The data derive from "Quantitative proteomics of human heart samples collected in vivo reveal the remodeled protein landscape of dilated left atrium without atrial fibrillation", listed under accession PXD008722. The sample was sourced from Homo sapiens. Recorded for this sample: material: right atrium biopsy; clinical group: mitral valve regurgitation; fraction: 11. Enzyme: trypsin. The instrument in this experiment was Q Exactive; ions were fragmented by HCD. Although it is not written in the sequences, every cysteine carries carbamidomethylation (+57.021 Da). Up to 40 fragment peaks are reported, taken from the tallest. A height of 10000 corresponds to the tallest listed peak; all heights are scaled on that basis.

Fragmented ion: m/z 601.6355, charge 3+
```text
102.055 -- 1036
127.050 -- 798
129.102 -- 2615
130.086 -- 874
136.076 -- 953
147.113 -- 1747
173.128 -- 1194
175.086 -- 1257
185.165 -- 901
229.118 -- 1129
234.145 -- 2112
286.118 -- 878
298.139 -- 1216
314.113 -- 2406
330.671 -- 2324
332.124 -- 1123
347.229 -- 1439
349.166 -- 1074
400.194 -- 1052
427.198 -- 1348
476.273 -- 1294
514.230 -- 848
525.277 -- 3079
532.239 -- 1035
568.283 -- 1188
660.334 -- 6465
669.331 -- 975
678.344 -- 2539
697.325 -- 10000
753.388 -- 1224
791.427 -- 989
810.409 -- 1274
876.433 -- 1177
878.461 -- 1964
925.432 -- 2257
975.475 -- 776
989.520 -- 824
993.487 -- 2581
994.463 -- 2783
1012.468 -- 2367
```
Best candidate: GDARPAEIDSLW[+15.9949]EISK - 0.90
PTMs: oxidation on W12
Chemical formula: C78H123N21O28
Precursor error: +0.0 ppm
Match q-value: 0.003
Source protein: NADH dehydrogenase [ubiquinone] flavoprotein 1, mitochondrial (NDUFV1, P49821)
Protein positions: 402-417
Taxon: Homo sapiens
Precursor neutral mass: 1801.885 Da
Order not shown by the fragments: G1-R4, P5-A6
Fragment matches:
147.113  y_1+ +K
234.145  y_2+ +S
347.229  y_3+ +I
476.273  y_4+ +E
678.344  y_5+ +W[+15.9949]
791.427  y_6+ +L
878.461  y_7+ +S
993.487  y_8+ +D
400.194  b_4+
568.283  b_6+ +PA
697.325  b_7+ +E
349.166  b_7++
810.409  b_8+ +I
925.432  b_9+ +D
1012.468  b_10+ +S
129.102  y_1-H2O+
130.086  y_1-NH3+
660.334  y_5-H2O+
330.671  y_5-H2O++
975.475  y_8-H2O+
994.463  b_10-H2O+
669.331  a_7+
229.118  internal ID
298.139  internal PAE
314.113  internal W[+15.9949]E-H2O
332.124  internal W[+15.9949]E
532.239  internal SLW[+15.9949]E
102.055  imm E